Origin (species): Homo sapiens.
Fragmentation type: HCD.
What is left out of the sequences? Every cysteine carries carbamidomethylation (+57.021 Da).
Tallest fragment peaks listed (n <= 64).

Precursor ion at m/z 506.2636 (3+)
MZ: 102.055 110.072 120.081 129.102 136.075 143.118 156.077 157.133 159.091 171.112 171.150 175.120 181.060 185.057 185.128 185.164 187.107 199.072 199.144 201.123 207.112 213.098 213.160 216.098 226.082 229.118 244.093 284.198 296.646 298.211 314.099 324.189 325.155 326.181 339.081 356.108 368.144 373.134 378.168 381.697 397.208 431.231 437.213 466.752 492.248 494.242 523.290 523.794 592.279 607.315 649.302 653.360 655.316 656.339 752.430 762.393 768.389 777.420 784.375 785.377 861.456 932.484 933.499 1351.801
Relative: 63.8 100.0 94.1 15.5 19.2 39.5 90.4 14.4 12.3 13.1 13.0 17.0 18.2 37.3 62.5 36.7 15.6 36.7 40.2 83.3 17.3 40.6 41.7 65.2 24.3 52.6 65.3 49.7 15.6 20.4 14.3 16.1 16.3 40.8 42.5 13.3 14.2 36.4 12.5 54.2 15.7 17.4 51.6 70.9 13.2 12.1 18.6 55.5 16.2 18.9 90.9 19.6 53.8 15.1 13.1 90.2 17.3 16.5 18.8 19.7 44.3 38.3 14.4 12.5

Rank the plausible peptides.
NEEVLAVLGHELGH
Certainty: secure, 99%
Alternatives: -

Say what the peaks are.
immonium E at 102.055; immonium H at 110.072; internal-AV-CO at 143.118; y1 at 156.077; internal-LA-CO at 157.133; internal-AV at 171.112; internal-LA at 185.128; internal-VL-CO at 185.164; internal-EV-CO at 201.123; y2 at 213.098; internal-VL at 213.160; a2 at 216.098; b2-H2O at 226.082; internal-EV at 229.118; b2 at 244.093; internal-VLA at 284.198; y5(2+) at 296.646; y6(2+) at 325.155; y3 at 326.181; b3-NH3 at 356.108; b3 at 373.134; y7(2+) at 381.697; y8(2+) at 431.231; y4-H2O at 437.213; y9(2+) at 466.752; y10(2+) at 523.290; y5 at 592.279; y6 at 649.302; y7 at 762.393; y8 at 861.456; y9 at 932.484